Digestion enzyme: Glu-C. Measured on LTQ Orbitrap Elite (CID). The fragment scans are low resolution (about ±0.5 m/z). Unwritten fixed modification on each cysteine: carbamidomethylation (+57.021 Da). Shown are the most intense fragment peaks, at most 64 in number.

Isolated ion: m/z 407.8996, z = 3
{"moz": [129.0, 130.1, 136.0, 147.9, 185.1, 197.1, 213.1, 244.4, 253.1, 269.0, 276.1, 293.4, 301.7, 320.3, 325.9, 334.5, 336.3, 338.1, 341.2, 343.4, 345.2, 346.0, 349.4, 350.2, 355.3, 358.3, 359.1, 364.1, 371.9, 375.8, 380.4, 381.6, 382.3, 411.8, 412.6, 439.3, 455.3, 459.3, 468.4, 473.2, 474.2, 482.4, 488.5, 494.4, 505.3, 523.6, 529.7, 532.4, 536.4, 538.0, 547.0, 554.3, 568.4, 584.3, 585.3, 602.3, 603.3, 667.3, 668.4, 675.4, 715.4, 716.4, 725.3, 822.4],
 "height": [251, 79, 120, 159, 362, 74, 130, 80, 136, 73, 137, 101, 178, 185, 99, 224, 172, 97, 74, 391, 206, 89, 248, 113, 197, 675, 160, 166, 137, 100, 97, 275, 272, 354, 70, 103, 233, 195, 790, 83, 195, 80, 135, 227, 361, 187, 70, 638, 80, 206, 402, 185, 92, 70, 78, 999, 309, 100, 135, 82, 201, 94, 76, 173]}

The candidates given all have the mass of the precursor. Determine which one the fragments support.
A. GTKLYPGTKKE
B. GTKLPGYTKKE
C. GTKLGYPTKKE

Option B.

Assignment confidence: secure, 99%
Fragment ions:
ion	m/z
Imm-Y	136.0
y1+	147.9
y2+	276.1
b4-H2O+	382.3
y7++	411.8
y8++	468.4
y4+	505.3
y9++	532.4
b6-H2O+	536.4
b10++	538.0
b6+	554.3
y5+	668.4
y6+	725.3
y7+	822.4